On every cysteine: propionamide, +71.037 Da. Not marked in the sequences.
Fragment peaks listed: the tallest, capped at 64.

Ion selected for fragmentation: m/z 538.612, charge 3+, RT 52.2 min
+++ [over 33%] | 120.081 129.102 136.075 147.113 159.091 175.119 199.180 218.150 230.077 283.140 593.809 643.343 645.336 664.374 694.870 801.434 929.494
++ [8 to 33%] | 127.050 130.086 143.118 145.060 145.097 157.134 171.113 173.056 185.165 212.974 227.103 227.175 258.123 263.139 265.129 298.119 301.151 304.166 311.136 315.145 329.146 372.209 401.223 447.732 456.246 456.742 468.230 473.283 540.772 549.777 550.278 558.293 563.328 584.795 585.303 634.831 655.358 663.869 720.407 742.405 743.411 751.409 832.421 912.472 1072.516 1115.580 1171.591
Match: GDGVVAWQHTQLFR, near certain
PTMs: none
Explained intensity: 46%
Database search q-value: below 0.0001
Protein's organism: Bos taurus
Fragment annotation: 120.081 -> imm F | 143.118 -> int(VA-CO) | 145.060 -> a2 | 159.091 -> imm W | 171.113 -> int(VA) | 173.056 -> b2 | 175.119 -> y1 | 230.077 -> b3 | 258.123 -> int(AW) | 301.151 -> a4 | 311.136 -> b4-H2O | 315.145 -> int(WQ) | 329.146 -> b4 | 401.223 -> y6 2+ | 456.246 -> y7-H2O 2+ | 456.742 -> y7-NH3 2+ | 549.777 -> y8-NH3 2+ | 550.278 -> y8-NH3 2+ iso1 | 558.293 -> y8 2+ | 563.328 -> y4 | 585.303 -> y9-NH3 2+ | 593.809 -> y9 2+ | 634.831 -> y10-NH3 2+ | 643.343 -> y10 2+ | 664.374 -> y5 | 801.434 -> y6 | 912.472 -> y7-NH3 | 929.494 -> y7 | 1115.580 -> y8

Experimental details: The sample comes from Bos taurus. Experimental condition: strain: German Holstein; material: kidney cortex and medulla; medium: total mixed ration, 15% crude protein. The enzyme used for digestion was trypsin. Which instrument? Q Exactive HF.